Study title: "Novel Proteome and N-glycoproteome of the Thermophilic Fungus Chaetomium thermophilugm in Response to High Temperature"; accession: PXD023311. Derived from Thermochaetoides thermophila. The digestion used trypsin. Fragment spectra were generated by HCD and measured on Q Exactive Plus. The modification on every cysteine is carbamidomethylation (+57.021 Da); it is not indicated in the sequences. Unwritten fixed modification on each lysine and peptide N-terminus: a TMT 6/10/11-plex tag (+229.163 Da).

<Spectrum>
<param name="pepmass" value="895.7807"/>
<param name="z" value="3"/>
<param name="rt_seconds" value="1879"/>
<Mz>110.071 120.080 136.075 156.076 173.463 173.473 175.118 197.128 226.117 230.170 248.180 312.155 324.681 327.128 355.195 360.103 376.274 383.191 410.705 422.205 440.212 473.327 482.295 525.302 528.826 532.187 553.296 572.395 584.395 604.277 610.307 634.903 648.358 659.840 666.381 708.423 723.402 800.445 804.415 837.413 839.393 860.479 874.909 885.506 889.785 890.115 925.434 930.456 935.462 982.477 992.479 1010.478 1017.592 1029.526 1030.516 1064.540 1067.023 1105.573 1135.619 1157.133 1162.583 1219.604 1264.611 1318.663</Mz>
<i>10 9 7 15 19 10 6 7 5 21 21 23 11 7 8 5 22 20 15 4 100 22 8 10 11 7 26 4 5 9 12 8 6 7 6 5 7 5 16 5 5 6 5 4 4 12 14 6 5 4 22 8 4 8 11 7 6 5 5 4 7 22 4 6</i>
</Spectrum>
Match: LAGLIHELTEGDSGGAN(deam)GDYRGPR (likely)
Precursor neutral mass: 2684.320 Da
Fragment assignments:
110.071	H immonium
136.075	Y immonium
175.118	y1
230.170	tag ion
324.681	y5^2
410.705	y7^2
482.295	b7^2
584.395	b4
604.277	y12^2
648.358	y5
889.785	precursor-H2O^3
890.115	precursor-NH3^3